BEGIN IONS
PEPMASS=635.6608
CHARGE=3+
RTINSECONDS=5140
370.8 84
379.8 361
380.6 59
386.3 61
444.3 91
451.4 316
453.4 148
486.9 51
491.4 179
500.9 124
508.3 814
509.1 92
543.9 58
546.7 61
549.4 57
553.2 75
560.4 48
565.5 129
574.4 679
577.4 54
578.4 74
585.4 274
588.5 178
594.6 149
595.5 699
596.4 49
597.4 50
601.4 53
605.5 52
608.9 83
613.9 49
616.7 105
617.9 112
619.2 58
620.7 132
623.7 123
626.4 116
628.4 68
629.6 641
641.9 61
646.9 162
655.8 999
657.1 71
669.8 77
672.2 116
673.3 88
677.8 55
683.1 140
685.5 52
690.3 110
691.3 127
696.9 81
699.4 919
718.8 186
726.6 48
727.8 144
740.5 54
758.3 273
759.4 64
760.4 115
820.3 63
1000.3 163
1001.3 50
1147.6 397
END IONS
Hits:
- (+304.21)-WSSN(+0.98)GYFYSGK(+304.21): good
Modified residues: a TMTpro tag on the N-terminus, deamidation on N4 and a TMTpro tag on K11
Mass error: +0.2 ppm
Source protein: TP53-binding protein 1 (TP53BP1, Q12888)
Species: Homo sapiens
Measured neutral mass: 1903.961 Da
Order not shown by the fragments: N4-Y6
Peak identities:
mz,ion
451.4,y1
508.3,y2
595.5,y3
379.8,y4++
453.4,y5++
620.7,y8++
491.4,b1
500.9,b6++
1147.6,b7
574.4,b7++
655.8,b8++
699.4,b9++
727.8,b10++
577.4,y3-H2O
740.5,y4-H2O
444.3,y5-H2O++
560.4,b2-H2O
565.5,b7-H2O++
646.9,b8-H2O++
629.6,precursor-H2O+++
509.1,y2 isotope
596.4,y3 isotope

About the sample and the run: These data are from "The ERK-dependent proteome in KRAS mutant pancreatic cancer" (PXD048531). Sample origin: Homo sapiens. Experimental condition: material: cultured cells; health: pancreatic ductal adenocarcinoma (KRAS mutant); extract: total peptides (global proteome); multiplexed conditions: SCH772984 1 uM vs vehicle (DMSO), 1 h and 24 h; fraction: 15. enzyme=trypsin. Tandem mass spectra were obtained on Orbitrap Fusion Lumos by means of CID fragmentation. MS2 resolution: low (0.5 m/z tolerance).